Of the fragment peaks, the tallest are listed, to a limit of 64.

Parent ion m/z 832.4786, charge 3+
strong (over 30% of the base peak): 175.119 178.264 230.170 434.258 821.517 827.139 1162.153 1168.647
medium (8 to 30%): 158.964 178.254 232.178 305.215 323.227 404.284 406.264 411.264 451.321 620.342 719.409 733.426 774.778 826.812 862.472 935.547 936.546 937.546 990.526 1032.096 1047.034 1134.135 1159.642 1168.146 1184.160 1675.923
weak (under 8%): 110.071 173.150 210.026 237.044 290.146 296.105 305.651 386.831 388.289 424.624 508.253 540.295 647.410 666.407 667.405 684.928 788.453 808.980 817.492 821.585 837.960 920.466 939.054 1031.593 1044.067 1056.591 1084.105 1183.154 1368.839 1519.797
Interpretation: (+304.21)-EWLEQHK(+304.21)DK(+304.21)VDR
Reliability: very high, 99%
Intensity explained: 40% | Bonds covered: 10 of 11 | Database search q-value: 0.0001 | Taxon: Mus musculus | Order not fixed by the main ion series: K9-V10
Fragment matches:
imm(H) 110.071
y1 175.119
y2 290.146
intact tag 305.215
a1 406.264
y4²⁺ 411.264
b1 434.258
internal-LEQH 508.253
b2 620.342
internal-DK(+304.21)V 647.410
y6²⁺ 684.928
b3 733.426
y8-NH3²⁺ 808.980
y8²⁺ 817.492
y4 821.517
precursor-NH3³⁺ 826.812
b8²⁺ 837.960
b4 862.472
y5 936.546
y5 iso1 937.546
b5 990.526
y11²⁺ 1031.593
y6 1368.839

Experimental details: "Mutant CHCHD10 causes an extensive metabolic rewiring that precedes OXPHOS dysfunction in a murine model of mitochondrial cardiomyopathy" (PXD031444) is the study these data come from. Organism of origin: Mus musculus. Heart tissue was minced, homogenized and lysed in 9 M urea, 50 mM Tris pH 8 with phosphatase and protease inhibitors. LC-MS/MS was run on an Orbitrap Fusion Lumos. Sample details: material: heart. Digestion: trypsin. Instrument = Orbitrap Fusion Lumos; fragmentation = HCD.